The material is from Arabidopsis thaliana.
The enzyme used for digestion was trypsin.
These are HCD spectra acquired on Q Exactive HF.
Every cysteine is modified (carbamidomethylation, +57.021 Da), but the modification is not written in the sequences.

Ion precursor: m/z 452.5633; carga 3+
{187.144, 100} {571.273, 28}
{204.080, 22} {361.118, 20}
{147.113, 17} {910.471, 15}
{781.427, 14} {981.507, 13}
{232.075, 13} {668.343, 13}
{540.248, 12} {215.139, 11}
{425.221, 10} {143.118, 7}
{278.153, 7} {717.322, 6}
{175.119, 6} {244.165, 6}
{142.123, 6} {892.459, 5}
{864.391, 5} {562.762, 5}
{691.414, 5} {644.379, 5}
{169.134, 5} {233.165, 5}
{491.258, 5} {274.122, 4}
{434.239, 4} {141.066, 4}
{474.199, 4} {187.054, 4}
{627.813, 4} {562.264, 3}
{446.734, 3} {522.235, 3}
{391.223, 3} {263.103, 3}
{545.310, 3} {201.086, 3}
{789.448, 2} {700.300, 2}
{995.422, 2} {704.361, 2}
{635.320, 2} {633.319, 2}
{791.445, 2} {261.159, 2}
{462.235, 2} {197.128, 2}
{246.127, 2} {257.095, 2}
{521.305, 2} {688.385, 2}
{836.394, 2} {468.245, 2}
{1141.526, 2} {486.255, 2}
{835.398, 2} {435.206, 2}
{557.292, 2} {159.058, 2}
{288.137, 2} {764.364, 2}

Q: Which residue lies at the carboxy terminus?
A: Lysine (K)

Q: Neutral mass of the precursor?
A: 1354.668 Da, i.e. (m/z − 1.00728) × 3.

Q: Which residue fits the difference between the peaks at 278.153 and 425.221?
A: Peak-to-peak difference 147.068; matches phenylalanine (F), residue mass 147.068.

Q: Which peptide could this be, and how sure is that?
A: TLCAELKDFMK, secure

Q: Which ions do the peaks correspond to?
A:
| m/z | ion |
|---|---|
| 187.144 | a2 |
| 571.273 | y9^2 |
| 204.080 | internal CA-CO |
| 361.118 | internal CAE |
| 147.113 | y1 |
| 910.471 | y7 |
| 781.427 | y6 |
| 981.507 | y8 |
| 232.075 | internal CA |
| 668.343 | y5 |
| 540.248 | y4 |
| 215.139 | b2 |
| 425.221 | y3 |
| 278.153 | y2 |
| 892.459 | y7-H2O |
| 562.762 | y9-NH3^2 |
| 491.258 | y8^2 |
| 274.122 | internal LC |
| 474.199 | internal LCAE |
| 627.813 | y10^2 |
| 562.264 | y9-H2O^2 |
| 446.734 | y7-H2O^2 |
| 522.235 | y4-H2O |
| 263.103 | internal DF |
| 201.086 | internal AE |
| 197.128 | b2-H2O |
| 246.127 | internal LC-CO |
| 486.255 | internal ELKD |

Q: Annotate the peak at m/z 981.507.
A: Peak m/z 981.507 -> y8: the last 8 residues (AELKDFMK), charge 1+.

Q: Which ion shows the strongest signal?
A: The peak at m/z 187.144 belongs to a2, i.e. the first 2 residues (TL), charge 1+, minus CO.

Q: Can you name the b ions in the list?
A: b2.